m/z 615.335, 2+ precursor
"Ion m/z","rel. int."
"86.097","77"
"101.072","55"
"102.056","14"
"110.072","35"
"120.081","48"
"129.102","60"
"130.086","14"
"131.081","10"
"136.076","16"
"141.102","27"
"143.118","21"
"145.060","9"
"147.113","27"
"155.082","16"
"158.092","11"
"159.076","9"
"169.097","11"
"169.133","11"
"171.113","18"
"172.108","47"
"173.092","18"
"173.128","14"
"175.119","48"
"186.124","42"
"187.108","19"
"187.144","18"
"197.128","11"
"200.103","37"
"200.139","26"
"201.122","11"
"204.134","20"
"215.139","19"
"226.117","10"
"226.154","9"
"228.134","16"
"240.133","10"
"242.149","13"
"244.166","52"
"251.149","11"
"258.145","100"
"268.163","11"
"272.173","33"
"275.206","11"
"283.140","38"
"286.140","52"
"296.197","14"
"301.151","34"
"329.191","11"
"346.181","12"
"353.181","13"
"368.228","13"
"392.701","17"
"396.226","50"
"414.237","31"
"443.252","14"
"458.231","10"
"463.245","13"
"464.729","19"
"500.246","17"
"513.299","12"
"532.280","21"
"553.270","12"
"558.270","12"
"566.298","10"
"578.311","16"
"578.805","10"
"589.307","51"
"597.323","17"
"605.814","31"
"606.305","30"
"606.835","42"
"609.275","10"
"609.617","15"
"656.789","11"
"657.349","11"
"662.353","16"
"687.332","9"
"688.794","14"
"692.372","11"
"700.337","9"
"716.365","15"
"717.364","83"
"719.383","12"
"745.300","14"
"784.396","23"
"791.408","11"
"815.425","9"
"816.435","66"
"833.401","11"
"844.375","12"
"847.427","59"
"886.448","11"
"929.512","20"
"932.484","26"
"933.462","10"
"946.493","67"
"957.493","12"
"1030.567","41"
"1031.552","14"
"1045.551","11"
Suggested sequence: (+57.02)-AATLVQGSVGGGR
Posterior probability: 0.70
Not ruled out: none of these, 0.30
Identified fragments: 175.12: y1, 346.18: y4, 532.28: y6, 589.31: y7, 717.36: y8, 816.44: y9, 929.51: y10, 1030.57: y11, 200.10: b2, 301.15: b3, 414.24: b4, 513.30: b5, 158.09: y1-17, 700.34: y8-17, 283.14: b3-18, 396.23: b4-18, 101.07: a1, 172.11: a2, 86.10: immonium L/I

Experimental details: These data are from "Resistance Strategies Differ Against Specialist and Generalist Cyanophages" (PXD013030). Conditions of this sample: organism: Synechococcus; treatment: cyanophage infection. Proteins were proteolysed with trypsin. Note that the data were acquired on Q Exactive with HCD fragmentation.